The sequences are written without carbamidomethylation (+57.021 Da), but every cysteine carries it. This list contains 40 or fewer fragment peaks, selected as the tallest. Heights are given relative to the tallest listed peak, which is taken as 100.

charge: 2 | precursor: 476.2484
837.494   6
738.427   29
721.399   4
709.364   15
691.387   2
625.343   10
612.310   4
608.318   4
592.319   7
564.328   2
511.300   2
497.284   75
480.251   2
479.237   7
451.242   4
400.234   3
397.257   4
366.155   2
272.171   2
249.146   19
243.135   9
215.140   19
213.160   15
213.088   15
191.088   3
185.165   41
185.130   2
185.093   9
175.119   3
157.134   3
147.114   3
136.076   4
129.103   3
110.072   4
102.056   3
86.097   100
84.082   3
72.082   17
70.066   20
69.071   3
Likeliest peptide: IEPDPGAPR
Estimated confidence: confident
Runners-up: nothing close
Elemental formula: C41H66N12O14
Theoretical neutral mass: 950.4821 Da
Error: +0.1 ppm
Matched intensity: 62%
Taxon: Streptomyces rimosus
Neutral mass: 950.482 Da
Order taken from the database: I1-E2, G6-A7
Interpreted peaks:
70.066: imm P
86.097: imm L/I
102.056: imm E
175.119: y1
185.093: internal PD-CO
213.088: internal PD
215.140: a2
243.135: b2
249.146: y5++
272.171: y2
400.234: y4
497.284: y5
612.310: y6
709.364: y7

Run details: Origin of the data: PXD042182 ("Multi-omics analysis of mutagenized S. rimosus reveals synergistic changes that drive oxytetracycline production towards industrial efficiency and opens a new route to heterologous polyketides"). Organism(s): Streptomyces rimosus subsp. rimosus. Conditions of this sample: material: cells. Proteolytic enzyme: trypsin. Measurements were performed with Q Exactive HF as the instrument. The peak lists were processed by MaxQuant, which moves fragments of known charge to their 1+ m/z.